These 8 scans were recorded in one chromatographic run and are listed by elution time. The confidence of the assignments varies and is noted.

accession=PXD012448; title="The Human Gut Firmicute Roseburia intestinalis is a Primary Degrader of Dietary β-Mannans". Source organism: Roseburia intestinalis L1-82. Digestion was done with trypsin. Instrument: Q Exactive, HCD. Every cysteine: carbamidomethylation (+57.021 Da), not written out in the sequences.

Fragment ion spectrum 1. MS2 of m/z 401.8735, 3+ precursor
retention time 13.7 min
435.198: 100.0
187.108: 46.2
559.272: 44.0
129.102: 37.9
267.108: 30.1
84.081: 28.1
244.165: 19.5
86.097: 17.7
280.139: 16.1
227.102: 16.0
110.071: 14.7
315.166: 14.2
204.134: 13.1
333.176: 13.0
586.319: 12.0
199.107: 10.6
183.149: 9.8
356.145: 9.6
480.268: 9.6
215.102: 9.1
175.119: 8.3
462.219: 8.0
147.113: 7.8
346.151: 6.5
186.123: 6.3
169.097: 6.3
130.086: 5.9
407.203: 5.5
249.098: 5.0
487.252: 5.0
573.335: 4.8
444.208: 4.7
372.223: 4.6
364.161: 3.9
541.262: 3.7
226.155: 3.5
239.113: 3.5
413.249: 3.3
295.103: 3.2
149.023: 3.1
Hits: {"HEPAPIPEEGK": "high"}
Peak labels:
435.198: 100.0 (b4)
187.108: 46.2 (y2-NH3)
559.272: 44.0 (y5)
129.102: 37.9 (y1-H2O)
267.108: 30.1 (b2)
84.081: 28.1 (immonium K-NH3)
244.165: 19.5 (?)
86.097: 17.7 (immonium L/I)
280.139: 16.1 (y5^2+)
227.102: 16.0 (internal EP)
110.071: 14.7 (immonium H)
315.166: 14.2 (y3-H2O)
204.134: 13.1 (y2)
333.176: 13.0 (y3)
586.319: 12.0 (?)
199.107: 10.6 (internal EP-CO)
183.149: 9.8 (?)
356.145: 9.6 (internal PEE)
480.268: 9.6 (?)
215.102: 9.1 (?)
175.119: 8.3 (?)
462.219: 8.0 (y4)
147.113: 7.8 (y1)
346.151: 6.5 (b3-H2O)
186.123: 6.3 (y2-H2O)
169.097: 6.3 (internal PA)
130.086: 5.9 (y1-NH3)
407.203: 5.5 (a4)
249.098: 5.0 (b2-H2O)
487.252: 5.0 (?)
573.335: 4.8 (?)
444.208: 4.7 (y4-H2O)
372.223: 4.6 (?)
364.161: 3.9 (b3)
541.262: 3.7 (y5-H2O)
226.155: 3.5 (?)
239.113: 3.5 (a2)
413.249: 3.3 (?)
295.103: 3.2 (?)
149.023: 3.1 (?)

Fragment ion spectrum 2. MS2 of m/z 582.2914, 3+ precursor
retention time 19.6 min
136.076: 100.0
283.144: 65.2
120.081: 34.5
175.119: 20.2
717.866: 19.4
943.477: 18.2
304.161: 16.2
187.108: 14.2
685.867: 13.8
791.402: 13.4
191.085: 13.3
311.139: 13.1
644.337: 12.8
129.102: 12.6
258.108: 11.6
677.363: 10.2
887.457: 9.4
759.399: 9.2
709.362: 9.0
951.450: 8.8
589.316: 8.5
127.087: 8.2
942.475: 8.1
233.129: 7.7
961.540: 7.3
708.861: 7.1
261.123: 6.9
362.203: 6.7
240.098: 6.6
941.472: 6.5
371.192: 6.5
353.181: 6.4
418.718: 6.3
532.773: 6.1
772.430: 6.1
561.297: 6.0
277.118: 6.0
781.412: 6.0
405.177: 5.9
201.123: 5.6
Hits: {"YFEQLIDKM(+15.99)KEER": "high"}
Peak labels:
136.076: 100.0 (immonium Y)
283.144: 65.2 (a2)
120.081: 34.5 (immonium F)
175.119: 20.2 (y1)
717.866: 19.4 (y11^2+)
943.477: 18.2 (?)
304.161: 16.2 (y2)
187.108: 14.2 (?)
685.867: 13.8 (y11-CH4SO^2+)
791.402: 13.4 (y12^2+)
191.085: 13.3 (?)
311.139: 13.1 (b2)
644.337: 12.8 (y10-H2O^2+)
129.102: 12.6 (?)
258.108: 11.6 (internal EQ)
677.363: 10.2 (?)
887.457: 9.4 (y7-CH4SO)
759.399: 9.2 (y12-CH4SO^2+)
709.362: 9.0 (y11-H2O^2+ isotope)
951.450: 8.8 (y7)
589.316: 8.5 (y9^2+)
127.087: 8.2 (?)
942.475: 8.1 (?)
233.129: 7.7 (?)
961.540: 7.3 (?)
708.861: 7.1 (y11-H2O^2+)
261.123: 6.9 (?)
362.203: 6.7 (?)
240.098: 6.6 (internal EQ-H2O)
941.472: 6.5 (?)
371.192: 6.5 (internal EQL)
353.181: 6.4 (internal EQL-H2O)
418.718: 6.3 (y6^2+)
532.773: 6.1 (y8^2+)
772.430: 6.1 (y6-CH4SO)
561.297: 6.0 (y4)
277.118: 6.0 (internal FE)
781.412: 6.0 (?)
405.177: 5.9 (internal FEQ)
201.123: 5.6 (?)

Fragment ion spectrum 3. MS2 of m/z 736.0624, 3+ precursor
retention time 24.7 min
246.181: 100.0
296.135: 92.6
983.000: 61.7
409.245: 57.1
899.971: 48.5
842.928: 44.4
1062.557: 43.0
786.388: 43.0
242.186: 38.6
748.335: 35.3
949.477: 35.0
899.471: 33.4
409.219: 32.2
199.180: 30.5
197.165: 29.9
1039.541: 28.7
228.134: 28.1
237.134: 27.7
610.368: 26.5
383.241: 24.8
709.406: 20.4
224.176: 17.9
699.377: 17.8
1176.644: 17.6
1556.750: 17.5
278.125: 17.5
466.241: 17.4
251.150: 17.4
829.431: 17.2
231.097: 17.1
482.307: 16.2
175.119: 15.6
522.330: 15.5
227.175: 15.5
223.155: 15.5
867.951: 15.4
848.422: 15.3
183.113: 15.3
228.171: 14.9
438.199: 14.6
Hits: {"KLTEEEIASNRDNALLYVK": "fairly high"}
Peak labels:
246.181: 100.0 (y2)
296.135: 92.6 (?)
983.000: 61.7 (y17^2+)
409.245: 57.1 (y3)
899.971: 48.5 (b16^2+ isotope)
842.928: 44.4 (b15^2+)
1062.557: 43.0 (?)
786.388: 43.0 (b14^2+)
242.186: 38.6 (b2)
748.335: 35.3 (?)
949.477: 35.0 (?)
899.471: 33.4 (b16^2+)
409.219: 32.2 (?)
199.180: 30.5 (?)
197.165: 29.9 (?)
1039.541: 28.7 (y18^2+)
228.134: 28.1 (?)
237.134: 27.7 (?)
610.368: 26.5 (?)
383.241: 24.8 (?)
709.406: 20.4 (?)
224.176: 17.9 (b2-H2O)
699.377: 17.8 (?)
1176.644: 17.6 (?)
1556.750: 17.5 (?)
278.125: 17.5 (?)
466.241: 17.4 (?)
251.150: 17.4 (?)
829.431: 17.2 (?)
231.097: 17.1 (?)
482.307: 16.2 (?)
175.119: 15.6 (?)
522.330: 15.5 (y4)
227.175: 15.5 (?)
223.155: 15.5 (?)
867.951: 15.4 (y15^2+)
848.422: 15.3 (?)
183.113: 15.3 (?)
228.171: 14.9 (y2-H2O)
438.199: 14.6 (?)

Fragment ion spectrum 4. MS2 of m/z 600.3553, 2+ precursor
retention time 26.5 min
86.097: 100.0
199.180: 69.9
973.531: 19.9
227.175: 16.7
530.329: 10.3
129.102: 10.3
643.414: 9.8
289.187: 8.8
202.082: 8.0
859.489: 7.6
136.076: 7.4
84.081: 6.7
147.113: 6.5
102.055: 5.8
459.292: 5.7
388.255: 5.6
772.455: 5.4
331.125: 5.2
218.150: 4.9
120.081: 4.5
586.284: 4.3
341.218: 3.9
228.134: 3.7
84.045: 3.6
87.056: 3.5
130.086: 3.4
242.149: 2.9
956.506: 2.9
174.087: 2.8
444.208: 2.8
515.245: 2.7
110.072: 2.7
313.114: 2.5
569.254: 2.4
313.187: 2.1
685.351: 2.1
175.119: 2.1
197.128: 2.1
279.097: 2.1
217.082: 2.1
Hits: {"LINSEIAAVAAK": "high"}
Peak labels:
86.097: 100.0 (immonium L/I)
199.180: 69.9 (a2)
973.531: 19.9 (y10)
227.175: 16.7 (b2)
530.329: 10.3 (y6)
129.102: 10.3 (y1-H2O)
643.414: 9.8 (y7)
289.187: 8.8 (y3)
202.082: 8.0 (internal NS)
859.489: 7.6 (y9)
136.076: 7.4 (?)
84.081: 6.7 (immonium K-NH3)
147.113: 6.5 (y1)
102.055: 5.8 (immonium E)
459.292: 5.7 (y5)
388.255: 5.6 (y4)
772.455: 5.4 (y8)
331.125: 5.2 (internal NSE)
218.150: 4.9 (y2)
120.081: 4.5 (?)
586.284: 4.3 (?)
341.218: 3.9 (b3)
228.134: 3.7 (internal IN)
84.045: 3.6 (immonium E-H2O)
87.056: 3.5 (immonium N)
130.086: 3.4 (y1-NH3)
242.149: 2.9 (internal AAV)
956.506: 2.9 (y10-NH3)
174.087: 2.8 (internal NS-CO)
444.208: 2.8 (internal INSE)
515.245: 2.7 (?)
110.072: 2.7 (?)
313.114: 2.5 (internal NSE-H2O)
569.254: 2.4 (?)
313.187: 2.1 (internal AAVA)
685.351: 2.1 (?)
175.119: 2.1 (?)
197.128: 2.1 (?)
279.097: 2.1 (?)
217.082: 2.1 (internal SE)

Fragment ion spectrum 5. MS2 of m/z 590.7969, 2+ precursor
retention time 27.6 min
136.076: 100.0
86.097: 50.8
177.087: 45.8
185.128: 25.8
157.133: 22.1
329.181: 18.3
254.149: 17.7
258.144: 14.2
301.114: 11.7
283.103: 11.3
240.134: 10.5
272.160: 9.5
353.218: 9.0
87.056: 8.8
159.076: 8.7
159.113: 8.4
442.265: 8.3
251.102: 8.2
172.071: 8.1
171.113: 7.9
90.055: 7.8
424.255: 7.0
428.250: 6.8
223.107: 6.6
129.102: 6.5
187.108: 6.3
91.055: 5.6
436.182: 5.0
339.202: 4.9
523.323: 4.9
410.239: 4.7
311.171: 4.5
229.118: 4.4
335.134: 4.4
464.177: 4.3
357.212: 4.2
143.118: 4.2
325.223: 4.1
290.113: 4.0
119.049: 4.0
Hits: {"IASVAVEGNYSA": "fairly high"}
Peak labels:
136.076: 100.0 (immonium Y)
86.097: 50.8 (immonium L/I)
177.087: 45.8 (y2)
185.128: 25.8 (b2)
157.133: 22.1 (a2)
329.181: 18.3 (internal ASVA)
254.149: 17.7 (b3-H2O)
258.144: 14.2 (internal ASV)
301.114: 11.7 (internal EGN)
283.103: 11.3 (internal EGN-H2O)
240.134: 10.5 (internal ASV-H2O)
272.160: 9.5 (b3)
353.218: 9.0 (b4-H2O)
87.056: 8.8 (immonium N)
159.076: 8.7 (y2-H2O)
159.113: 8.4 (internal SV-CO)
442.265: 8.3 (b5)
251.102: 8.2 (internal YS)
172.071: 8.1 (internal GN)
171.113: 7.9 (internal VA)
90.055: 7.8 (y1)
424.255: 7.0 (b5-H2O)
428.250: 6.8 (?)
223.107: 6.6 (internal YS-CO)
129.102: 6.5 (?)
187.108: 6.3 (internal SV)
91.055: 5.6 (?)
436.182: 5.0 (y4-H2O)
339.202: 4.9 (?)
523.323: 4.9 (b6-H2O)
410.239: 4.7 (?)
311.171: 4.5 (?)
229.118: 4.4 (internal VE)
335.134: 4.4 (internal GNY)
464.177: 4.3 (internal EGNY)
357.212: 4.2 (internal SVAV)
143.118: 4.2 (internal VA-CO)
325.223: 4.1 (?)
290.113: 4.0 (?)
119.049: 4.0 (?)

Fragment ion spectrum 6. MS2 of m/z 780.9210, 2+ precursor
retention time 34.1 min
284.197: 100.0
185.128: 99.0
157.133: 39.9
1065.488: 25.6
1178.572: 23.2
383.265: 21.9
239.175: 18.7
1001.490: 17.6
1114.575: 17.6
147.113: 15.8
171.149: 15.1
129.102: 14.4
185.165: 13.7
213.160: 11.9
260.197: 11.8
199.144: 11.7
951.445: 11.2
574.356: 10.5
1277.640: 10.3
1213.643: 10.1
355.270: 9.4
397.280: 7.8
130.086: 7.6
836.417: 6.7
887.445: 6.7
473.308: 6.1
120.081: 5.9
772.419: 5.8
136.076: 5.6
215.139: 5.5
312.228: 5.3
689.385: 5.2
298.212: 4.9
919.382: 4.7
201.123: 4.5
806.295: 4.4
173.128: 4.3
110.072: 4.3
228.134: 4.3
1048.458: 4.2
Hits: {"ALVVLNDM(+15.99)DTNVIK": "high"}
Peak labels:
284.197: 100.0 (b3)
185.128: 99.0 (b2)
157.133: 39.9 (a2)
1065.488: 25.6 (y9)
1178.572: 23.2 (y10)
383.265: 21.9 (b4)
239.175: 18.7 (?)
1001.490: 17.6 (y9-CH4SO)
1114.575: 17.6 (y10-CH4SO)
147.113: 15.8 (y1)
171.149: 15.1 (internal VV-CO)
129.102: 14.4 (y1-H2O)
185.165: 13.7 (internal LV-CO)
213.160: 11.9 (internal LV)
260.197: 11.8 (y2)
199.144: 11.7 (internal VV)
951.445: 11.2 (y8)
574.356: 10.5 (y5)
1277.640: 10.3 (y11)
1213.643: 10.1 (y11-CH4SO)
355.270: 9.4 (a4)
397.280: 7.8 (?)
130.086: 7.6 (y1-NH3)
836.417: 6.7 (y7)
887.445: 6.7 (y8-CH4SO)
473.308: 6.1 (y4)
120.081: 5.9 (?)
772.419: 5.8 (y7-CH4SO)
136.076: 5.6 (?)
215.139: 5.5 (?)
312.228: 5.3 (internal LVV)
689.385: 5.2 (y6)
298.212: 4.9 (?)
919.382: 4.7 (?)
201.123: 4.5 (?)
806.295: 4.4 (?)
173.128: 4.3 (?)
110.072: 4.3 (?)
228.134: 4.3 (internal LN)
1048.458: 4.2 (y9-NH3)

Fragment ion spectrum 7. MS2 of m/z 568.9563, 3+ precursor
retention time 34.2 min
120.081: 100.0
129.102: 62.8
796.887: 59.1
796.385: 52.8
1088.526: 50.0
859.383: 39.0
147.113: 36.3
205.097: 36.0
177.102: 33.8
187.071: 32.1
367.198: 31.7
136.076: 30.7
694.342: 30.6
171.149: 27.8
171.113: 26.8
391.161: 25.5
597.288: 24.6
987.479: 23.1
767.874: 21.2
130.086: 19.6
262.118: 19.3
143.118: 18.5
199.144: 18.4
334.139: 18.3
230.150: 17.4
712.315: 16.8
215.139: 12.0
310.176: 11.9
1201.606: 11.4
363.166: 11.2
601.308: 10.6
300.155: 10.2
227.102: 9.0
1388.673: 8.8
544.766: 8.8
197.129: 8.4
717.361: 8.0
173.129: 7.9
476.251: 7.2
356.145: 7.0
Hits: {"IGFGEITKFDTEGYK": "high"}
Peak labels:
120.081: 100.0 (immonium F)
129.102: 62.8 (y1-H2O)
796.887: 59.1 (y14^2+ isotope)
796.385: 52.8 (y14^2+)
1088.526: 50.0 (y9)
859.383: 39.0 (y7)
147.113: 36.3 (y1)
205.097: 36.0 (internal GF)
177.102: 33.8 (internal GF-CO)
187.071: 32.1 (internal GE)
367.198: 31.7 (y3)
136.076: 30.7 (immonium Y)
694.342: 30.6 (y12^2+)
171.149: 27.8 (?)
171.113: 26.8 (b2)
391.161: 25.5 (internal GFGE)
597.288: 24.6 (y5)
987.479: 23.1 (y8)
767.874: 21.2 (y13^2+)
130.086: 19.6 (y1-NH3)
262.118: 19.3 (internal GFG)
143.118: 18.5 (a2)
199.144: 18.4 (?)
334.139: 18.3 (internal FGE)
230.150: 17.4 (internal TK)
712.315: 16.8 (y6)
215.139: 12.0 (internal IT)
310.176: 11.9 (y2)
1201.606: 11.4 (y10)
363.166: 11.2 (?)
601.308: 10.6 (y10^2+)
300.155: 10.2 (internal GEI)
227.102: 9.0 (?)
1388.673: 8.8 (?)
544.766: 8.8 (y9^2+)
197.129: 8.4 (internal IT-H2O)
717.361: 8.0 (?)
173.129: 7.9 (?)
476.251: 7.2 (?)
356.145: 7.0 (?)

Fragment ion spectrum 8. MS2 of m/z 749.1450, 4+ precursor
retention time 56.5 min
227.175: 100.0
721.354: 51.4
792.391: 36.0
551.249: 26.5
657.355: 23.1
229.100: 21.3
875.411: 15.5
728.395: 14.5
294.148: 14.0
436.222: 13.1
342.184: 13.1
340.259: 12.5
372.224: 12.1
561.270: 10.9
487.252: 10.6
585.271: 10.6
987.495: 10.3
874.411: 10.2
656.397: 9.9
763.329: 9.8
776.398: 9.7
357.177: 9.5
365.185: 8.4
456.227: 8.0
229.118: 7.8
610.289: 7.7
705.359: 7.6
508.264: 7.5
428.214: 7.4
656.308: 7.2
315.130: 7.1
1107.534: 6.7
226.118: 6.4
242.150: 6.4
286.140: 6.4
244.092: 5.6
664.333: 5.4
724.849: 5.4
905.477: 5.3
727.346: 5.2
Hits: {"ILIPMINEAAFIKM(+15.99)EGVSDIAGIDAAM(+15.99)K": "low", "ILIPM(+15.99)INEAAFIKMEGVSDIAGIDAAM(+15.99)K": "low"}
The site of the modification is ambiguous.
Peak labels, assuming the first:
227.175: 100.0 (b2)
721.354: 51.4 (y7)
792.391: 36.0 (y8)
551.249: 26.5 (y5)
657.355: 23.1 (y7-CH4SO)
229.100: 21.3 (internal PM)
875.411: 15.5 (?)
728.395: 14.5 (y8-CH4SO)
294.148: 14.0 (y2)
436.222: 13.1 (y4)
342.184: 13.1 (internal IPM)
340.259: 12.5 (b3)
372.224: 12.1 (y4-CH4SO)
561.270: 10.9 (?)
487.252: 10.6 (y5-CH4SO)
585.271: 10.6 (internal PMINE)
987.495: 10.3 (?)
874.411: 10.2 (?)
656.397: 9.9 (?)
763.329: 9.8 (?)
776.398: 9.7 (?)
357.177: 9.5 (internal INE)
365.185: 8.4 (y3)
456.227: 8.0 (internal PMIN)
229.118: 7.8 (internal DI)
610.289: 7.7 (?)
705.359: 7.6 (?)
508.264: 7.5 (?)
428.214: 7.4 (internal INEA)
656.308: 7.2 (internal PMINEA)
315.130: 7.1 (internal NEA)
1107.534: 6.7 (y11)
226.118: 6.4 (?)
242.150: 6.4 (internal IAG)
286.140: 6.4 (internal EGV)
244.092: 5.6 (internal NE)
664.333: 5.4 (y6)
724.849: 5.4 (?)
905.477: 5.3 (y9)
727.346: 5.2 (?)